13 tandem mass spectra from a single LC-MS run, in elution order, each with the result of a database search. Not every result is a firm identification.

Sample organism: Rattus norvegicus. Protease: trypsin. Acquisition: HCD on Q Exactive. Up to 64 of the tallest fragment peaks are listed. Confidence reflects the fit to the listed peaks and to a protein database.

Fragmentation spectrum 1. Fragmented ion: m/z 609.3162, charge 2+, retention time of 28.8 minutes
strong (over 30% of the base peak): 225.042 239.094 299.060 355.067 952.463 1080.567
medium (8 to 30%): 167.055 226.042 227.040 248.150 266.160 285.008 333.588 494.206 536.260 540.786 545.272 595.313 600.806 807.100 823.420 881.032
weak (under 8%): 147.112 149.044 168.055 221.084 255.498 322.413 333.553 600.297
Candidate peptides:
1. HKEVEAAQGVK with a sodium ion in place of a proton (+21.982 Da); the site is not settled: tentative, 40%
Fragment matches: y1 = 147.11, y8 = 823.42, y9 = 952.46, y10 = 1080.57, y10++ = 540.79, b2 = 266.16, b10++ = 536.26, b2-H2O = 248.15, precursor-NH3++ = 600.81

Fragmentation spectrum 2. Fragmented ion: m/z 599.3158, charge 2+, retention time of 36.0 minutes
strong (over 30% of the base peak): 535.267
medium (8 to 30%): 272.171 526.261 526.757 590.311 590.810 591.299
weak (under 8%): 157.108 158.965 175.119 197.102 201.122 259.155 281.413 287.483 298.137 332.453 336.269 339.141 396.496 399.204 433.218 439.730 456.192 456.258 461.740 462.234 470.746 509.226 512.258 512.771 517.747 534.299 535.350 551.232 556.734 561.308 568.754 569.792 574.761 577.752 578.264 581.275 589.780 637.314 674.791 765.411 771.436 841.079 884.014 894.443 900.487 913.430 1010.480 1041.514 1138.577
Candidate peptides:
1. RFEKPLEEK, carrying a sodium ion in place of a proton (+21.982 Da) at an undetermined site: good, 90%
From protein: SERPINE1 mRNA-binding protein 1 (Serbp1, Q6AXS5)
Fragment matches: y2 = 298.14, y5 = 637.31, y6 = 765.41, y7 = 894.44, y8 = 1041.51, b3 = 433.22, b4 = 561.31, b6 = 771.44, b7 = 900.49, b8++ = 526.26, y8-H2O++ = 512.26, b8-NH3++ = 517.75, precursor-H2O++ = 590.31, precursor-NH3++ = 590.81

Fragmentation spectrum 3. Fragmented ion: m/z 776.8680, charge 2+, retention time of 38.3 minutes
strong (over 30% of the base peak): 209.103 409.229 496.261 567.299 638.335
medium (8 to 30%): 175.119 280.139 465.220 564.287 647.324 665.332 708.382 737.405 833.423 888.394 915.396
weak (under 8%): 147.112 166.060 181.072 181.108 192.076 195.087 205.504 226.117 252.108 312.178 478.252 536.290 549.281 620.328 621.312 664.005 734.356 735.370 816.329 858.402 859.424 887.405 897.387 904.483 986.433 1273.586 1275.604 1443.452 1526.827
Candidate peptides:
1. AHAGQVTC[Trioxidation]VAASPHR: good, 90%
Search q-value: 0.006
From protein: Methylosome protein WDR77 (Wdr77, Q4QR85)
Residues whose order the peaks leave open: A1-H2, G4-Q5
Fragment matches: y1 = 175.12, y2 = 312.18, y3 = 409.23, y4 = 496.26, y5 = 567.30, y6 = 638.34, y7 = 737.41, y8 = 888.39, y12 = 1273.59, b2 = 209.10, b3 = 280.14, b5 = 465.22, b6 = 564.29, b7 = 665.33, b8 = 816.33, b9 = 915.40, b10 = 986.43, y4-H2O = 478.25, y6-H2O = 620.33, y6-NH3 = 621.31, b7-H2O = 647.32, b9-H2O = 897.39, a2 = 181.11, a6 = 536.29, a9 = 887.41

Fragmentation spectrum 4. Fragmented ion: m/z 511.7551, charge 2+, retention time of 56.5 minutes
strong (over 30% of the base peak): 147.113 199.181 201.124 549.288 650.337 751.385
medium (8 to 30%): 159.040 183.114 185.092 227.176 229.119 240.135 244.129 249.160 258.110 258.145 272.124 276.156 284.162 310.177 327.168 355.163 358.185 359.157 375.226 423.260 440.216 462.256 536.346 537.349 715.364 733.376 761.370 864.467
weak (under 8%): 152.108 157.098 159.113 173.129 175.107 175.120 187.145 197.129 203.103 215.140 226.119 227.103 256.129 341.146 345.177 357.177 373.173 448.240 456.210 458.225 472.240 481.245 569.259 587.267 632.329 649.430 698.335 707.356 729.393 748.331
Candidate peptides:
1. [Carbamyl]-DLTTSSVEK: good, 90%
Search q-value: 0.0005
From protein: Microtubule-associated protein 1B (Map1b, P15205)
Residues whose order the peaks leave open: none
Fragment matches: y1 = 147.11, y2 = 276.16, y3 = 375.23, y4 = 462.26, y5 = 549.29, y6 = 650.34, y7 = 751.39, y8 = 864.47, b1 = 159.04, b2 = 272.12, b3 = 373.17, y2-H2O = 258.15, y6-H2O = 632.33, y7-H2O = 733.38, b3-H2O = 355.16, b4-H2O = 456.21, a2 = 244.13, a3 = 345.18, internal-TT-CO = 175.11, internal-TT-H2O = 185.09, internal-LT-CO = 187.15, internal-LT-H2O = 197.13, internal-VE-CO = 201.12, internal-TT = 203.10, internal-LT = 215.14, internal-VE = 229.12

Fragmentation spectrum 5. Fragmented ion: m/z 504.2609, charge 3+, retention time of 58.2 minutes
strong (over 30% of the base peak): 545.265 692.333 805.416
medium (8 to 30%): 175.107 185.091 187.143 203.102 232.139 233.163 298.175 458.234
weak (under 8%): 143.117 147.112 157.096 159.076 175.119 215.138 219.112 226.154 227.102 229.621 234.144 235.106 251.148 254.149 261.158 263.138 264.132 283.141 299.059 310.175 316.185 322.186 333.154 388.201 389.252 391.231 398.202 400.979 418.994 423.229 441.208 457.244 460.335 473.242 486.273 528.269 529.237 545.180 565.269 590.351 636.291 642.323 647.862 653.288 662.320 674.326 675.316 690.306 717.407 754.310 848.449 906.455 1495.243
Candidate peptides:
1. HLEQGPMIEQLSK via the M+1 peak: tentative, 50%
Fragment matches: y1 = 147.11, y2 = 234.14, y6 = 717.41, y7 = 848.45, b2 = 251.15, b5 = 565.27, b5++ = 283.14, b6 = 662.32, b8 = 906.46

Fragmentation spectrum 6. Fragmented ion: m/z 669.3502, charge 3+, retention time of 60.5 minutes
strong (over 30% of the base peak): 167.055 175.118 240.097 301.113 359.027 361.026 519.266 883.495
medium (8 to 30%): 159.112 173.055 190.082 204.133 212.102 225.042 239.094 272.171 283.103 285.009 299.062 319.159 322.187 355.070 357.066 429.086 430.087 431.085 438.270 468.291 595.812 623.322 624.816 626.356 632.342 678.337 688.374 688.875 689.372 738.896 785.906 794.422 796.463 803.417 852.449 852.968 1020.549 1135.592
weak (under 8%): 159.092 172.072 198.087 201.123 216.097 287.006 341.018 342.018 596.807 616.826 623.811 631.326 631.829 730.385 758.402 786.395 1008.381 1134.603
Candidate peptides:
1. DGQVQTLQNHSGLSAPVPR via the M+2 peak: firm, 99%
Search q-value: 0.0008
From protein: Chromodomain-helicase-DNA-binding protein 6 (Chd6, D3ZA12)
Residues whose order the peaks leave open: D1-G2, V4-Q5, G12-L13, S14-A15, P16-V17
Fragment matches: y1 = 175.12, y2 = 272.17, y4 = 468.29, y6 = 626.36, y8 = 796.46, y9 = 883.50, y10 = 1020.55, y11 = 1134.60, y12++ = 631.83, y13++ = 688.37, y14++ = 738.90, y16++ = 852.45, b2 = 173.06, b3 = 301.11, y12-NH3++ = 623.32, y14-NH3++ = 730.39, b3-H2O = 283.10, y13++ isotope = 688.88, y13++ 2nd isotope = 689.37

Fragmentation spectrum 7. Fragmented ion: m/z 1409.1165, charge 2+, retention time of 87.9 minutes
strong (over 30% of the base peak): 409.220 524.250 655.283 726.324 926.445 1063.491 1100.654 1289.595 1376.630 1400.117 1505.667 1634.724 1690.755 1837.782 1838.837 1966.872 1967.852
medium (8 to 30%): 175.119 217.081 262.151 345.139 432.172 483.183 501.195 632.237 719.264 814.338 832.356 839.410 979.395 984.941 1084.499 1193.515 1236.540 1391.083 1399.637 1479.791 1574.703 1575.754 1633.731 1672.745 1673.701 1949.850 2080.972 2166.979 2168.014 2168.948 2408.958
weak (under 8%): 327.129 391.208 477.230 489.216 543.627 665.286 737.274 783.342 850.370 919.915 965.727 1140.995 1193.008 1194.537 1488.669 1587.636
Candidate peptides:
1. SEQSSMSIEFGQESPEHSLAMDFSR via the M+1 peak: firm, 99%
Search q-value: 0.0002
From protein: Microtubule-associated protein 1B (Map1b, P15205)
Residues whose order the peaks leave open: S1-E2, S5-M6, P15-E16
Fragment matches: y1 = 175.12, y2 = 262.15, y3 = 409.22, y4 = 524.25, y5 = 655.28, y6 = 726.32, y7 = 839.41, y8 = 926.45, y9 = 1063.49, y11 = 1289.60, y12 = 1376.63, y13 = 1505.67, y14 = 1633.73, y15 = 1690.76, y17 = 1966.87, y19 = 2166.98, y21++ = 1193.01, y22++ = 1236.54, b2 = 217.08, b3 = 345.14, b4 = 432.17, b7 = 737.27, b8 = 850.37, b9 = 979.40, y3-H2O = 391.21, y15-H2O = 1672.75, y15-NH3 = 1673.70, y17-NH3 = 1949.85, y20-NH3++ = 1141.00, b3-H2O = 327.13, b5-H2O = 501.20, b6-H2O = 632.24, b7-H2O = 719.26, b8-H2O = 832.36, precursor-NH3++ = 1400.12, y21++ isotope = 1193.52, y14 isotope = 1634.72

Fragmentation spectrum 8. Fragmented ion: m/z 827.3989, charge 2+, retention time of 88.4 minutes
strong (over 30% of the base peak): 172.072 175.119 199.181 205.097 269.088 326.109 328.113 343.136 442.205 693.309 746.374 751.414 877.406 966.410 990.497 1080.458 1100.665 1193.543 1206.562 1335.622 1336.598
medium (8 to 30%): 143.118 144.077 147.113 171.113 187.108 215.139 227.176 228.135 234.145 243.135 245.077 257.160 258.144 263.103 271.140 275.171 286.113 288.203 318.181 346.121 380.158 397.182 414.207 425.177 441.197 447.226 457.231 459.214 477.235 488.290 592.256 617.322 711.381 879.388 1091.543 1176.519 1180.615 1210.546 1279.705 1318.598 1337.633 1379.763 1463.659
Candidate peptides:
1. FGIEDTLMEENVQK via the M+1 peak: firm, 99%
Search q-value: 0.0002
From protein: Secretagogin (Scgn, Q6R556)
Residues whose order the peaks leave open: F1-G2, N11-V12
Fragment matches: y1 = 147.11, y2 = 275.17, y4 = 488.29, y5 = 617.32, y6 = 746.37, y7 = 877.41, y8 = 990.50, y9 = 1091.54, y10 = 1206.56, y11 = 1335.62, b2 = 205.10, b3 = 318.18, b4 = 447.23, y2-H2O = 257.16, y2-NH3 = 258.14, y11-NH3 = 1318.60

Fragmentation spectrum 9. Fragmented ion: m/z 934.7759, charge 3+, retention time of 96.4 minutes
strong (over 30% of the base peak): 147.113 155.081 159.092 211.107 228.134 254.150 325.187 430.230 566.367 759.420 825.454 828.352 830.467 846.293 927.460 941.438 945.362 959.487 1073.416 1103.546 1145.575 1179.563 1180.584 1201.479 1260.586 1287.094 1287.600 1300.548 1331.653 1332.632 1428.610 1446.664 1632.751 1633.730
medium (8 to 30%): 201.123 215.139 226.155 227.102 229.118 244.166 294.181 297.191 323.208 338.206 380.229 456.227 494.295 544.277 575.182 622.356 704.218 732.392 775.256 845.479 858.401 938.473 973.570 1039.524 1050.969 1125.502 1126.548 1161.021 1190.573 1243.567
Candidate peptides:
1. VQPGVAMQEDLWDADWEAHQSLFK via the M+2 peak: good, 95%
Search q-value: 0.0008
From protein: Transmembrane protein 131 (Tmem131, A0A8I5ZM29)
Residues whose order the peaks leave open: V1-Q2, G4-L11, E17-A18, S21-L22
Fragment matches: y1 = 147.11, y2 = 294.18, y4 = 494.30, y5 = 622.36, y6 = 759.42, y8 = 959.49, y9 = 1145.58, y10 = 1260.59, y11 = 1331.65, y12 = 1446.66, y13 = 1632.75, y22++ = 1287.09, y22+++ = 858.40, b2 = 228.13, b3 = 325.19, y10-NH3 = 1243.57, y17-NH3++ = 1050.97, b2-NH3 = 211.11, a3 = 297.19, internal-PGV = 254.15, internal-PGVAM = 456.23, Imm-W = 159.09, y22++ isotope = 1287.60

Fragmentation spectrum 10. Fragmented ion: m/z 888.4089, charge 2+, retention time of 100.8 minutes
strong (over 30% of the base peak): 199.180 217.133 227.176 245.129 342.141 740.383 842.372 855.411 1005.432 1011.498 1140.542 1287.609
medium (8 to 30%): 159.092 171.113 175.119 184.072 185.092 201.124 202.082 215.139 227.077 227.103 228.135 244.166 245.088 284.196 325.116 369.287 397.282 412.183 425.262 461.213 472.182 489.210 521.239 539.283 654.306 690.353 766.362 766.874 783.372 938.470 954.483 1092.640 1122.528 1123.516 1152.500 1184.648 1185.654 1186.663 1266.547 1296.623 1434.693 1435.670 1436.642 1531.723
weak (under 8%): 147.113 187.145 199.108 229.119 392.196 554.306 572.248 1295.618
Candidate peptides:
1. [Carbamyl]-SNPFFEGVDWEHIR: good, 90%
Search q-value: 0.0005
From protein: non-specific serine/threonine protein kinase (Stk38, A0A8I6GKQ3)
Residues whose order the peaks leave open: S1-N2, H12-I13
Fragment matches: y1 = 175.12, y3 = 425.26, y4 = 554.31, y5 = 740.38, y6 = 855.41, y7 = 954.48, y8 = 1011.50, y9 = 1140.54, y10 = 1287.61, y11 = 1434.69, y12 = 1531.72, b2 = 245.09, b3 = 342.14, b4 = 489.21, y9-H2O = 1122.53, y9-NH3 = 1123.52, b2-H2O = 227.08, b3-NH3 = 325.12, b4-NH3 = 472.18, a4 = 461.21, internal-PF-CO = 217.13, internal-PF = 245.13, internal-PFF = 392.20, internal-PFFE = 521.24, Imm-W = 159.09

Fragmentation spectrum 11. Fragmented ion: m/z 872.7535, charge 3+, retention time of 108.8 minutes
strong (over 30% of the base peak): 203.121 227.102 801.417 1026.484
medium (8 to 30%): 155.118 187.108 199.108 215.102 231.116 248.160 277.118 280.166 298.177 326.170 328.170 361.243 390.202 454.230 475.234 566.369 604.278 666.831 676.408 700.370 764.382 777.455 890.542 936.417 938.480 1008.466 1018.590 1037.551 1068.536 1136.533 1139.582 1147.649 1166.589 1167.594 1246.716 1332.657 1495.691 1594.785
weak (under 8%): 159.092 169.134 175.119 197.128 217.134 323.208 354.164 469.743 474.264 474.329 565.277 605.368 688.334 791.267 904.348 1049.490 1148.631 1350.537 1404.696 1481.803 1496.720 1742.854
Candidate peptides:
1. VMYMDEDHLFSVEQ[Deamidated]ITAMLLTK via the M+1 peak: tentative, 45%
2. VMYMDEDHLFSVEQITAMLLTK via the M+2 peak: tentative, 45%
From protein: Heat shock protein 105 kDa (Hsph1, Q66HA8)
Fragment matches (top candidate): y2 = 248.16, y3 = 361.24, y4 = 474.33, y5 = 605.37, y6 = 676.41, y7 = 777.46, y8 = 890.54, y10 = 1148.63, y13 = 1481.80, b2 = 231.12, b11-H2O = 1350.54, a2 = 203.12

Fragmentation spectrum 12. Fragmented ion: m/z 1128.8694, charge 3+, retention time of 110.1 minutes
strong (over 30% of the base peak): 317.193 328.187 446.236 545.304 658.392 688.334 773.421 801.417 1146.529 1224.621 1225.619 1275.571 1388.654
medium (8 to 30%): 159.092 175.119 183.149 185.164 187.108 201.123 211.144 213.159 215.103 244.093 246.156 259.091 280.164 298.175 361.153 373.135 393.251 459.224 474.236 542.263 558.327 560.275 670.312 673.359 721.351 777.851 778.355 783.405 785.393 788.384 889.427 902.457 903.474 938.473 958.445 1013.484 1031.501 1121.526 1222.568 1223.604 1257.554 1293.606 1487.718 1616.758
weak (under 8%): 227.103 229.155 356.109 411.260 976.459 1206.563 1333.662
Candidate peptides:
1. VIPISLFDDTSYTAN[Deamidated]EEVLEDEEDIVEAAR via the M+1 peak: good, 85%
2. VIPISLFDDTSYTANEEVLEDEEDIVEAAR via the M+2 peak: speculative, 5%
From protein: Eukaryotic translation initiation factor 2-alpha kinase 3 (Eif2ak3, Q9Z1Z1)
Residues whose order the peaks leave open: V1-I2, P3-E16
Fragment matches (top candidate): y1 = 175.12, y2 = 246.16, y3 = 317.19, y4 = 446.24, y5 = 545.30, y6 = 658.39, y7 = 773.42, y8 = 902.46, y9 = 1031.50, y10 = 1146.53, y11 = 1275.57, y12 = 1388.65, y13 = 1487.72, y14 = 1616.76, b2 = 213.16, y9-H2O = 1013.48, y11-H2O = 1257.55, b12-H2O = 1333.66, a2 = 185.16, internal-IP-CO = 183.15, internal-IS = 201.12, internal-IP = 211.14, internal-EE = 259.09, internal-PIS-H2O = 280.16, internal-PIS = 298.18, internal-DIV = 328.19, internal-IPIS = 411.26, internal-PISLF = 558.33, internal-PISLFD = 673.36

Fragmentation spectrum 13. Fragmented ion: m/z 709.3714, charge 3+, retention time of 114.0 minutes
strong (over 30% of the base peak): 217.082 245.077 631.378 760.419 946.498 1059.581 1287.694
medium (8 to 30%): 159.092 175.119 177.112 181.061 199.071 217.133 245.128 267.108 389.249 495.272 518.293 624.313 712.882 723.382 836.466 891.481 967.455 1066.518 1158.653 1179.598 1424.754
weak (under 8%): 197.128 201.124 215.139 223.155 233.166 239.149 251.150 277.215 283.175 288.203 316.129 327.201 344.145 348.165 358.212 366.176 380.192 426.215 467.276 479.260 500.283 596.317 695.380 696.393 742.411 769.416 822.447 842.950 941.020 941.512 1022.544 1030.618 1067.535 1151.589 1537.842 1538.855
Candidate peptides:
1. DEVPFLHEVLWELETLR via the M+1 peak: firm, 99%
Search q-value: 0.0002
Residues whose order the peaks leave open: D1-E2
Fragment matches: y1 = 175.12, y2 = 288.20, y3 = 389.25, y4 = 518.29, y5 = 631.38, y6 = 760.42, y7 = 946.50, y8 = 1059.58, y9 = 1158.65, y10 = 1287.69, y11 = 1424.75, y11++ = 712.88, y12 = 1537.84, y12++ = 769.42, y13++ = 842.95, y14++ = 891.48, y15++ = 941.02, b2 = 245.08, b3 = 344.15, b8 = 967.46, b9 = 1066.52, b10 = 1179.60, y4-H2O = 500.28, y6-H2O = 742.41, a2 = 217.08, internal-VP = 197.13, internal-TL = 215.14, internal-PF-CO = 217.13, internal-LH-CO = 223.16, internal-PF = 245.13, internal-LH = 251.15, internal-HE = 267.11, internal-WE = 316.13, internal-HEV-H2O = 348.17, internal-PFL = 358.21, internal-HEV = 366.18, internal-LHE = 380.19, internal-LHEV = 479.26, internal-PFLH = 495.27, internal-PFLHE = 624.31, internal-PFLHEV = 723.38, Imm-W = 159.09, y12 isotope = 1538.86